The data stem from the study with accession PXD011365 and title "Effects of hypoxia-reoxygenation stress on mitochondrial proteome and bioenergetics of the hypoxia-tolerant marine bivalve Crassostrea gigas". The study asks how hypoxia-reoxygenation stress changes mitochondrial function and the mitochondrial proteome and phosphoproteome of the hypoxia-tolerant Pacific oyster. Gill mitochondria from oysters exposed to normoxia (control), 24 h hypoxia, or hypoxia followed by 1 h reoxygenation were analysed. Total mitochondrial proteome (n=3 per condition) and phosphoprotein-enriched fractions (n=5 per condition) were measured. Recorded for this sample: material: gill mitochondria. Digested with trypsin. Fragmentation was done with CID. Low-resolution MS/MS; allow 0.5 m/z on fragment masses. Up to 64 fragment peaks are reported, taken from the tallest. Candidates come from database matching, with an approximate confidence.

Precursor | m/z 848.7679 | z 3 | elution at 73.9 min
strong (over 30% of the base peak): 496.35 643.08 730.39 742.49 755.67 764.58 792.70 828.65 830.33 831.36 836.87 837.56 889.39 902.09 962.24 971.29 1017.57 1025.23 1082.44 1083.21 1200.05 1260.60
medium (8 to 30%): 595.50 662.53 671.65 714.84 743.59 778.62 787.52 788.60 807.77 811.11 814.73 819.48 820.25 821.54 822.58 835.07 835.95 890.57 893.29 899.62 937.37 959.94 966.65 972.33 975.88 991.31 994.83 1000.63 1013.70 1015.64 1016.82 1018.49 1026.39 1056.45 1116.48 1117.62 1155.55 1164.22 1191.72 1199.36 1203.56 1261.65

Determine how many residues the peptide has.
Residue count: 22.

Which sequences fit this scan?
LMKELDQIQNAGSVQFFVDYAK
Match probability: 99%
Other contenders: none

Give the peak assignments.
{"496.35": "y(4)", "595.50": "y(5)", "643.08": "b(11)++", "662.53": "b(12)-H2O++", "671.65": "b(12)++", "730.39": "b(6)", "742.49": "y(6)", "743.59": "y(6) isotope", "764.58": "b(14)++", "787.52": "y(14)++", "828.65": "b(15)++", "889.39": "y(7)", "890.57": "y(7) isotope", "902.09": "b(16)++", "966.65": "b(17)-H2O++", "975.88": "b(17)++", "1017.57": "y(8)", "1018.49": "y(8) isotope", "1025.23": "b(18)++", "1082.44": "b(19)++", "1116.48": "y(9)", "1117.62": "y(9) isotope", "1164.22": "b(20)++", "1200.05": "b(21)++", "1203.56": "y(10)", "1260.60": "y(11)", "1261.65": "y(11) isotope"}

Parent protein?
4-aminobutyrate aminotransferase, mitochondrial (A0A8W8M0I2), residues 84 to 105.

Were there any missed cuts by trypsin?
Missed after K3; count 1.